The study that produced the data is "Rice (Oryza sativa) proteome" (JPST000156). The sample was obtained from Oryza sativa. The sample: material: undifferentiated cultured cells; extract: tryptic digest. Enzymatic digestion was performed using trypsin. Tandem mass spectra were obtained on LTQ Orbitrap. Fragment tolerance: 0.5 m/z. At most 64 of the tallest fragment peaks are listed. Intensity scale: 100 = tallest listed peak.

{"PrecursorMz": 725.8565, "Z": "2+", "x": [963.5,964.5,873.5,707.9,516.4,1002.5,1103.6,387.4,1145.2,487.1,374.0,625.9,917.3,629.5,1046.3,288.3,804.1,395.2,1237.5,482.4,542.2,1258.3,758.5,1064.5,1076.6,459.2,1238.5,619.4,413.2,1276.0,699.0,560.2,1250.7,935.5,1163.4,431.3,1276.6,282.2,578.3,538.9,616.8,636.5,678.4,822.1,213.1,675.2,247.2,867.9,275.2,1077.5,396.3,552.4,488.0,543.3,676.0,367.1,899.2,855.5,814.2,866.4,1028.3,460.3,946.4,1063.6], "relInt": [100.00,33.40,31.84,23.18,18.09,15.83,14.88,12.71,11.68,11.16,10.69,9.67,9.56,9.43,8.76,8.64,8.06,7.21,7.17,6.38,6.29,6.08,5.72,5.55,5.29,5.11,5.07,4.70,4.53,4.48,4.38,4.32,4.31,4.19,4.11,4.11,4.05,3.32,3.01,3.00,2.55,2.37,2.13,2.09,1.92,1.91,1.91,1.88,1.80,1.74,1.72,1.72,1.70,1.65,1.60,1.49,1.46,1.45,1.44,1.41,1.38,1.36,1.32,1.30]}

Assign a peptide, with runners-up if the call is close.
EAFTEDELEVLR
Posterior probability: 0.99

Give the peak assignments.
y(2) 288.3 | y(3) 387.4 | b(4)-H2O 431.3 | y(4) 516.4 | b(5)-H2O 560.2 | b(5) 578.3 | y(10)-H2O^2 616.8 | y(10)^2 625.9 | y(5) 629.5 | y(6) 758.5 | y(7)-H2O 855.5 | y(7) 873.5 | b(8) 935.5 | y(8) 1002.5 | b(9) 1064.5 | y(9) 1103.6 | y(10) 1250.7 | b(11) 1276.6

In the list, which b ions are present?
b5, b8, b9 and b11.

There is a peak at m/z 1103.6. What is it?
The identity of the m/z 1103.6 peak is y(9): the last 9 residues (TEDELEVLR), charge 1+.

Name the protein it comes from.
Proteasome activator subunit 4-like (OJ1217_C01.10, Q5Z876), residues 1797 to 1808.

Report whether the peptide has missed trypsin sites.
No site was missed.